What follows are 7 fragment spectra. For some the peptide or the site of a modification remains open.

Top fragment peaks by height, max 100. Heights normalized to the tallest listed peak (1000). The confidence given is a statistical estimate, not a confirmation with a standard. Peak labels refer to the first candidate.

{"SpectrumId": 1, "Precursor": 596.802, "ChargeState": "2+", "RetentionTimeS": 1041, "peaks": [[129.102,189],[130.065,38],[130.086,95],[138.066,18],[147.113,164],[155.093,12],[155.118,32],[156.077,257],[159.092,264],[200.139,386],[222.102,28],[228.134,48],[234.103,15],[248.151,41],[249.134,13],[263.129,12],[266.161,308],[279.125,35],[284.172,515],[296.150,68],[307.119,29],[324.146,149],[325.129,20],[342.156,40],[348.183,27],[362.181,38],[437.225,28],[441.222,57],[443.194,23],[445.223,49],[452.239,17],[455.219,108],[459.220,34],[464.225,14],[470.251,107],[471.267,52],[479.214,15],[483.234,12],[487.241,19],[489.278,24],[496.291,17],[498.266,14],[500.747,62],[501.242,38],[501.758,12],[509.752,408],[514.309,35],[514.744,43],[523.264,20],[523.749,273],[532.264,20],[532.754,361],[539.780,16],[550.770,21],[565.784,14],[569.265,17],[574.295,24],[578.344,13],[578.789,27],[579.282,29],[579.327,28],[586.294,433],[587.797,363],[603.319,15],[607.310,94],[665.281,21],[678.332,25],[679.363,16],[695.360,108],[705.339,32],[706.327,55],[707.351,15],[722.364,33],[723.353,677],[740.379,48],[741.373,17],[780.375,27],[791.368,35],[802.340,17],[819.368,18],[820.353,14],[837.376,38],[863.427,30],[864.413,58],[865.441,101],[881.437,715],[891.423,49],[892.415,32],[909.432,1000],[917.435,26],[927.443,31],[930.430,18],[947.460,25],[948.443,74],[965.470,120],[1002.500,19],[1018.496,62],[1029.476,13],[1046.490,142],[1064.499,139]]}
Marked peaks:
- 147.113: y1 +K
- 284.172: y2 +H
- 470.251: y3 +W
- 607.310: y4 +H
- 965.470: y7 +SRD
- 483.234: y7 2+
- 539.780: y8 2+ +I
- 228.134: b2 +[Carbamidomethyl]-GI
- 471.267: b4 +SR
- 586.294: b5 +D
- 723.353: b6 +H
- 362.181: b6 2+
- 909.432: b7 +W
- 455.219: b7 2+
- 1046.490: b8 +H
- 523.749: b8 2+
- 129.102: y1-H2O
- 130.086: y1-NH3
- 266.161: y2-H2O
- 452.239: y3-H2O
- 947.460: y7-H2O
- 948.443: y7-NH3
- 569.265: b5-NH3
- 705.339: b6-H2O
- 706.327: b6-NH3
- 891.423: b7-H2O
- 514.744: b8-H2O 2+
- 200.139: a2
- 695.360: a6
- 881.437: a7
- 1018.496: a8
- 587.797: precursor-H2O 2+
- 296.150: internal HW-CO
- 324.146: internal HW
- 159.092: imm W
Best candidate: [Carbamidomethyl]-GISRDHWHK
Certainty: 0.90
Modified residues: carbamidomethylation on the N-terminus

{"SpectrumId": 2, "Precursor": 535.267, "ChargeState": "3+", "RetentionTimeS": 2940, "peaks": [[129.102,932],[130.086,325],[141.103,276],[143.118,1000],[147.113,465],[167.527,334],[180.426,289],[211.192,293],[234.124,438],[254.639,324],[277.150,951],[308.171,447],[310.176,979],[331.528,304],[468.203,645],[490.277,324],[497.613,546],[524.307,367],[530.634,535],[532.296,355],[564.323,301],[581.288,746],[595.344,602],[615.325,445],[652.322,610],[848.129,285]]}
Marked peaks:
- 147.113: y1 +K
- 310.176: y2 +Y
- 524.307: y4 +TL
- 595.344: y5 +A
- 308.171: b2 +[Carbamidomethyl]-IH
- 468.203: b3 +C[Carbamidomethyl]
- 581.288: b4 +I
- 652.322: b5 +A
- 129.102: y1-H2O
- 130.086: y1-NH3
- 143.118: a1
Best candidate: [Carbamidomethyl]-IHC[Carbamidomethyl]IANNEATLYK
Certainty: 0.65
Not ruled out: IH[Carbamidomethyl]C[Carbamidomethyl]IANNEATLYK (confidence 0.05); something else (confidence 0.30)
The peaks do not settle the modification site.

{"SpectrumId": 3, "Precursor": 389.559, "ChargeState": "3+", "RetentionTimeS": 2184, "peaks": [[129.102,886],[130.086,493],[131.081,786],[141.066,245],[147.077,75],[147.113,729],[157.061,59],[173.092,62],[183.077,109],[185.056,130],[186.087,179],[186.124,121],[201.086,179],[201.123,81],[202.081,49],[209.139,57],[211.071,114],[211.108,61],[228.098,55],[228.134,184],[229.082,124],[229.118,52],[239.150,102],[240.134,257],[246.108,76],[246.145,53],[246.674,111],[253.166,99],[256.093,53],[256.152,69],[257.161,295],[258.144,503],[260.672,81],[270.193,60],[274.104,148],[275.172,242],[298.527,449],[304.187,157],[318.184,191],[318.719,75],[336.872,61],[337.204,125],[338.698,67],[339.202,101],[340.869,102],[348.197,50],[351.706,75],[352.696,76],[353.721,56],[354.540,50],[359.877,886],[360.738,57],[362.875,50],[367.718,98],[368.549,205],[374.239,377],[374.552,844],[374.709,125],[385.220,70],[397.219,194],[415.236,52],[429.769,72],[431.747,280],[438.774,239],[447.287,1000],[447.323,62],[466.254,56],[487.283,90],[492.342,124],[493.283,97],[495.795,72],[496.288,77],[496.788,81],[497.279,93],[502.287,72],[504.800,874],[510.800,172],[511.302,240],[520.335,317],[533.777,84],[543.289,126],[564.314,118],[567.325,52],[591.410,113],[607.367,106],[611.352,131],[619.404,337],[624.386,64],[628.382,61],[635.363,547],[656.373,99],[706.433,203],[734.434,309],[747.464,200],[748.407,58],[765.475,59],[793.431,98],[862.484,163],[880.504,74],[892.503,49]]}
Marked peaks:
- 147.113: y1 +K
- 275.172: y2 +Q
- 374.239: y3 +V
- 511.302: y4 +H
- 256.152: y4 2+
- 624.386: y5 +I
- 447.287: y7 2+ +LR
- 298.527: y7 3+
- 504.800: y8 2+ +D
- 336.872: y8 3+
- 274.104: b2 +[Carbamidomethyl]-TD
- 543.289: b4 +LR
- 656.373: b5 +I
- 793.431: b6 +H
- 397.219: b6 2+
- 892.503: b7 +V
- 129.102: y1-H2O
- 130.086: y1-NH3
- 257.161: y2-H2O
- 258.144: y2-NH3
- 438.774: y7-NH3 2+
- 495.795: y8-H2O 2+
- 496.288: y8-NH3 2+
- 256.093: b2-H2O
- 131.081: a1
- 246.108: a2
- 628.382: a5
- 385.220: internal DLR
- 520.335: internal LRIH
- 496.788: y8-NH3 2+ M+1
Best candidate: [Carbamidomethyl]-TDLRIHVQK
Certainty: 0.85
Not ruled out: something else (confidence 0.15)
Modified residues: carbamidomethylation on the N-terminus
Protein's organism: Trichoplusia ni

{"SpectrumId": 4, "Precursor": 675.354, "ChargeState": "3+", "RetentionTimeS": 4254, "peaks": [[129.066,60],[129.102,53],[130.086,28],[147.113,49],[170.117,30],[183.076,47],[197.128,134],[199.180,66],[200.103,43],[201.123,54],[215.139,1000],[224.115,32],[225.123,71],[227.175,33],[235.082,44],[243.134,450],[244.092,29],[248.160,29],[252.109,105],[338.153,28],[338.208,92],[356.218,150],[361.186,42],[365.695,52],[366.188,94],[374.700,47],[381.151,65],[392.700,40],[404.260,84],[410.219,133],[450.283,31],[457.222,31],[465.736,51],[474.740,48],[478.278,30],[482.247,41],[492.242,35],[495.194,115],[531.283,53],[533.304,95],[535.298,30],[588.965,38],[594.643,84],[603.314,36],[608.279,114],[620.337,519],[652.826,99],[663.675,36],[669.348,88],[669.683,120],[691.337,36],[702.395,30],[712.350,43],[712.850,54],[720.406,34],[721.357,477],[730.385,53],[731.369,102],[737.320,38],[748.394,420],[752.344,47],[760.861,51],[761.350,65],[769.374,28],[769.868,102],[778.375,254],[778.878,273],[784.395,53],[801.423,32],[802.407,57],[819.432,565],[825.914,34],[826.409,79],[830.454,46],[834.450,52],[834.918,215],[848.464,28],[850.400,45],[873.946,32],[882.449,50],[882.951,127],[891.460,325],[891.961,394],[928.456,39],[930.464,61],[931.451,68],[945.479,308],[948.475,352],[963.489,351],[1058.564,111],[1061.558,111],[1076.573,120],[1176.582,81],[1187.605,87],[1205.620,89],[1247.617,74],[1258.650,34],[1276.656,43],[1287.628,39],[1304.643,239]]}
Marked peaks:
- 147.113: y1 +K
- 248.160: y2 +T
- 404.260: y3 +R
- 533.304: y4 +E
- 620.337: y5 +S
- 748.394: y6 +Q
- 374.700: y6 2+
- 819.432: y7 +A
- 410.219: y7 2+
- 948.475: y8 +E
- 474.740: y8 2+
- 1061.558: y9 +I
- 531.283: y9 2+
- 1176.582: y10 +D
- 1247.617: y11 +A
- 1304.643: y12 +G
- 652.826: y12 2+
- 721.357: y13 2+ +H
- 778.375: y14 2+ +N
- 834.918: y15 2+ +L
- 891.460: y16 2+ +L
- 594.643: y16 3+
- 243.134: b2 +EI
- 356.218: b3 +L
- 720.406: b6 +LNH
- 848.464: b8 +GA
- 963.489: b9 +D
- 482.247: b9 2+
- 1076.573: b10 +I
- 1205.620: b11 +E
- 603.314: b11 2+
- 1276.656: b12 +A
- 129.102: y1-H2O
- 130.086: y1-NH3
- 730.385: y6-H2O
- 731.369: y6-NH3
- 365.695: y6-H2O 2+
- 366.188: y6-NH3 2+
- 801.423: y7-H2O
- 802.407: y7-NH3
- 930.464: y8-H2O
- 931.451: y8-NH3
- 465.736: y8-H2O 2+
- 1287.628: y12-NH3
- 712.350: y13-H2O 2+
- 769.374: y14-H2O 2+
- 769.868: y14-NH3 2+
- 825.914: y15-H2O 2+
- 826.409: y15-NH3 2+
- 882.449: y16-H2O 2+
- 882.951: y16-NH3 2+
- 225.123: b2-H2O
- 338.208: b3-H2O
- 702.395: b6-H2O
- 830.454: b8-H2O
- 945.479: b9-H2O
- 1058.564: b10-H2O
- 1187.605: b11-H2O
- 1258.650: b12-H2O
- 215.139: a2
- 669.348: precursor-H2O 3+
- 129.066: internal GA
- 199.180: internal IL-CO
- 200.103: internal AQ
- 224.115: internal NH-CO
- 227.175: internal IL
- 244.092: internal GAD
- 252.109: internal NH
- 381.151: internal HGAD
- 478.278: internal LLNH
- 669.683: precursor-H2O 3+ M+1
- 712.850: y13-H2O 2+ M+1
- 778.878: y14 2+ M+1
- 891.961: y16 2+ M+1
Best candidate: EILLNHGADIEAQSERTK
Certainty: 0.99
Modified residues: none
Protein's organism: Trichoplusia ni
Termini: one end was not made by the enzyme

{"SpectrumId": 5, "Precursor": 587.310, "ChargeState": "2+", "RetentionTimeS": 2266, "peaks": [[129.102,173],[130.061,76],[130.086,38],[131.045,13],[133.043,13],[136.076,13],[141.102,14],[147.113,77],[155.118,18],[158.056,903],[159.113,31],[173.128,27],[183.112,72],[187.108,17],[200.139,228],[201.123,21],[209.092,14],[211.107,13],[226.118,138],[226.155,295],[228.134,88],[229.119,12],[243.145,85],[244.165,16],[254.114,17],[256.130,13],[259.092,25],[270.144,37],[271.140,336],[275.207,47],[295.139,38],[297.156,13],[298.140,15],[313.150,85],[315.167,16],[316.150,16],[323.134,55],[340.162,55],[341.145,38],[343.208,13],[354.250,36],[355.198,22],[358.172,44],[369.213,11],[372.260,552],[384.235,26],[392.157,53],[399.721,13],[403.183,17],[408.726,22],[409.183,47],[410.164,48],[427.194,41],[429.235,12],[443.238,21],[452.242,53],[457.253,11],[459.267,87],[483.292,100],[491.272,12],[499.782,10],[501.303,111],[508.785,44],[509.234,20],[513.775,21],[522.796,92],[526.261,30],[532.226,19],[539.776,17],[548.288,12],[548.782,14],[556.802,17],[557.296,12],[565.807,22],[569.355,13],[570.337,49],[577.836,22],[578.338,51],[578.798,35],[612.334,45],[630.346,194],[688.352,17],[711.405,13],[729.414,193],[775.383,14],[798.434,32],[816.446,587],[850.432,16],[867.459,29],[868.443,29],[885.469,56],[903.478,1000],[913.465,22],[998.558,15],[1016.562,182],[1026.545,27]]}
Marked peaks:
- 147.113: y1 +K
- 275.207: y2 +K
- 372.260: y3 +P
- 501.303: y4 +E
- 630.346: y5 +E
- 729.414: y6 +V
- 816.446: y7 +S
- 408.726: y7 2+
- 903.478: y8 +S
- 452.242: y8 2+
- 1016.562: y9 +L
- 508.785: y9 2+
- 158.056: b1 +[Carbamyl]-N
- 271.140: b2 +L
- 358.172: b3 +S
- 129.102: y1-H2O
- 130.086: y1-NH3
- 354.250: y3-H2O
- 483.292: y4-H2O
- 612.334: y5-H2O
- 711.405: y6-H2O
- 798.434: y7-H2O
- 399.721: y7-H2O 2+
- 885.469: y8-H2O
- 443.238: y8-H2O 2+
- 998.558: y9-H2O
- 499.782: y9-H2O 2+
- 254.114: b2-NH3
- 340.162: b3-H2O
- 341.145: b3-NH3
- 427.194: b4-H2O
- 526.261: b5-H2O
- 130.061: a1
- 243.145: a2
- 578.798: precursor-NH3 2+
- 159.113: internal SV-CO
- 173.128: internal LS-CO
- 183.112: internal LS-H2O
- 187.108: internal SV
- 201.123: internal LS
- 211.107: internal VE-H2O
- 226.155: internal PK
- 229.119: internal VE
- 259.092: internal EE
- 298.140: internal SVE-H2O
- 316.150: internal SVE
- 355.198: internal EPK
- 403.183: internal SSVE
Best candidate: [Carbamyl]-NLSSVEEPKK
Certainty: 0.90
Modified residues: carbamylation on the N-terminus

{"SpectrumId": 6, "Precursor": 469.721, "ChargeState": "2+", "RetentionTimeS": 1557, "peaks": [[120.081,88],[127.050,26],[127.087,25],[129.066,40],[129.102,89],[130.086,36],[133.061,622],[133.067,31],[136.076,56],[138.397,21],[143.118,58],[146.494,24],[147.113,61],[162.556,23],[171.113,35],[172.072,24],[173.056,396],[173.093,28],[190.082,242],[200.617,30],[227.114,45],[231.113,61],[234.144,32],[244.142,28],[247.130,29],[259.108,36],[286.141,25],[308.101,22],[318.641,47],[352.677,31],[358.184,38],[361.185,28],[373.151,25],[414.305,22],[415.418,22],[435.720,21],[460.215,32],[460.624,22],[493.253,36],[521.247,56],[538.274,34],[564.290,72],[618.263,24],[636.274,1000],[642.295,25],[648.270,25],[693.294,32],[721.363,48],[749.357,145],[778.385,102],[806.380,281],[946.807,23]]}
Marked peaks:
- 133.061: y1 +N
- 190.082: y2 +G
- 244.142: b2 +SR
- 358.184: b3 +N
- 521.247: b4 +Y
- 636.274: b5 +D
- 318.641: b5 2+
- 749.357: b6 +L
- 806.380: b7 +G
- 172.072: y2-H2O
- 173.056: y2-NH3
- 286.141: y3-NH3
- 227.114: b2-NH3
- 618.263: b5-H2O
- 493.253: a4
- 721.363: a6
- 778.385: a7
- 143.118: internal LG-CO
- 171.113: internal LG
- 136.076: imm Y
Best candidate: SRNYDLGN
Certainty: 0.99
Modified residues: none
Protein's organism: Trichoplusia ni
Termini: one end was not made by the enzyme

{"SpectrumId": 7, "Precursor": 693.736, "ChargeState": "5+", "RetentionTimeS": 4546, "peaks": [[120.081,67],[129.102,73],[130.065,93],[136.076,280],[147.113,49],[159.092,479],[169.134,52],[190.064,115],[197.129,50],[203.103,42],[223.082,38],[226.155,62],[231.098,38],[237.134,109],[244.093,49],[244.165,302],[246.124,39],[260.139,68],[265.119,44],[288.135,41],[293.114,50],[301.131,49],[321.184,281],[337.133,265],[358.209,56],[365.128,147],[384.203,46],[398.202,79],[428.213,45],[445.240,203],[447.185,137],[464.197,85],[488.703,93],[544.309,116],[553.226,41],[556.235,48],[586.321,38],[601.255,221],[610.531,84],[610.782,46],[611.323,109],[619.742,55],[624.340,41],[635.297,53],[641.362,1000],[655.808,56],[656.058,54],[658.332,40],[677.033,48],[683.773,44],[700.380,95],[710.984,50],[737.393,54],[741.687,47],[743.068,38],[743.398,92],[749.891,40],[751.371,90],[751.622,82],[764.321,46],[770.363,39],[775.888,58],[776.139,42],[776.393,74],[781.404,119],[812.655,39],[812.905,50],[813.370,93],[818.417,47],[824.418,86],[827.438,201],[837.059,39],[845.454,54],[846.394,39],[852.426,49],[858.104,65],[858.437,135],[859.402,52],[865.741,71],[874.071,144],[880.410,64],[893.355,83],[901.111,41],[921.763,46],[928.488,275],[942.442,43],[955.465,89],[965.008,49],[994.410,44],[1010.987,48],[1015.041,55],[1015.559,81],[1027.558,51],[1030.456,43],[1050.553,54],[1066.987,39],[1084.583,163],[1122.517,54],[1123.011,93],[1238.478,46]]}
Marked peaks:
- 147.113: y1 +K
- 244.165: y2 +P
- 358.209: y3 +N
- 445.240: y4 +S
- 544.309: y5 +V
- 641.362: y6 +P
- 321.184: y6 2+
- 827.438: y7 +W
- 928.488: y8 +T
- 1027.558: y9 +V
- 1084.583: y10 +G
- 611.323: y11 2+ +H
- 965.008: y17 2+
- 700.380: y19 3+ +AV
- 743.068: y20 3+ +Q
- 781.404: y21 3+ +D
- 824.418: y22 3+ +E
- 858.104: y23 3+ +T
- 901.111: y24 3+ +E
- 955.465: y25 3+ +Y
- 365.128: b2 +[Carbamidomethyl]-C[Carbamidomethyl]F
- 464.197: b3 +V
- 601.255: b4 +H
- 301.131: b4 2+
- 764.321: b5 +Y
- 893.355: b6 +E
- 447.185: b6 2+
- 994.410: b7 +T
- 1238.478: b9 +ED
- 619.742: b9 2+
- 683.773: b10 2+ +Q
- 1030.456: b16 2+
- 710.984: b17 3+ +A
- 1122.517: b18 2+ +L
- 813.370: b20 3+ +HG
- 846.394: b21 3+ +V
- 129.102: y1-H2O
- 226.155: y2-H2O
- 428.213: y4-NH3
- 624.340: y6-NH3
- 488.703: b7-H2O 2+
- 553.226: b8-H2O 2+
- 190.064: a1
- 337.133: a2
- 169.134: internal PV-CO
- 197.129: internal PV
- 203.103: internal ET-CO
- 231.098: internal ET
- 237.134: internal VH
- 244.093: internal DQ
- 260.139: internal TW-CO
- 265.119: internal YE-CO
- 288.135: internal TW
- 293.114: internal YE
- 384.203: internal FVH
- 398.202: internal PVSN
- 120.081: imm F
- 136.076: imm Y
- 159.092: imm W
- 743.398: y20 3+ M+1
- 858.437: y23 3+ M+1
- 1123.011: b18 2+ M+1
Best candidate: [Carbamidomethyl]-C[Carbamidomethyl]FVHYETEDQAVETRHALHGVTWPVSNPK
Certainty: 0.75
Not ruled out: something else (confidence 0.25)

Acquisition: Taxon: Trichoplusia ni. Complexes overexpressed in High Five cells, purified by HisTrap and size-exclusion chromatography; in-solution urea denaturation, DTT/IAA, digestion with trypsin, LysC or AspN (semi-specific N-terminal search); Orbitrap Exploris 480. The sample: strain: High Five cells; material: purified recombinant human UBR4/KCMF1/CALM1 complex with copurified insect proteins; extract: HisTrap affinity and size-exclusion purification. Peptides were generated by digestion with trypsin. Mass spectrometer Orbitrap Exploris 480, fragmentation HCD.